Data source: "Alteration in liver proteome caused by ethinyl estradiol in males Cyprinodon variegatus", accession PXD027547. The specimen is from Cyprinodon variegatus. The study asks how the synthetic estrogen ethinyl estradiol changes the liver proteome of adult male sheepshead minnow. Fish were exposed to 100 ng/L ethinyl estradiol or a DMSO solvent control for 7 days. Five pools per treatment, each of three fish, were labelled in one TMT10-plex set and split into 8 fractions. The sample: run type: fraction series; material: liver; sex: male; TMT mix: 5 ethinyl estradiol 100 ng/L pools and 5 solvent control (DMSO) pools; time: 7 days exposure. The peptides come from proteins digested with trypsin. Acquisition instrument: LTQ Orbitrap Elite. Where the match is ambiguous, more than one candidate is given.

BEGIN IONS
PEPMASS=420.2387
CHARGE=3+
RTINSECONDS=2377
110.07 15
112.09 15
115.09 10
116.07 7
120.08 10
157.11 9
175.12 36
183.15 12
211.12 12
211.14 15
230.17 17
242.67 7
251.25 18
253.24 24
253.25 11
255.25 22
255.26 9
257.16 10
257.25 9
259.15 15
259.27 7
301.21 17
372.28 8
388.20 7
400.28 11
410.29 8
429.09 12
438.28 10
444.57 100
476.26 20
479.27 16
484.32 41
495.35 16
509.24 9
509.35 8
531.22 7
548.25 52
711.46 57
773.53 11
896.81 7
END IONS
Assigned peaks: 175.12 (y1+ +R), 484.32 (y4+ +PIV), 242.67 (y4++), 711.46 (y6+ +AR), 548.25 (b4+), 388.20 (b6++ +AR), 157.11 (y1-H2O+), 257.16 (y2-NH3+), 531.22 (b4-NH3+), 438.28 (int(ARPI)), 112.09 (immonium R-NH3), 120.08 (immonium F)
Sequence: RFEDARPIVR, tentative, 50%
Precursor neutral mass: 1257.694 Da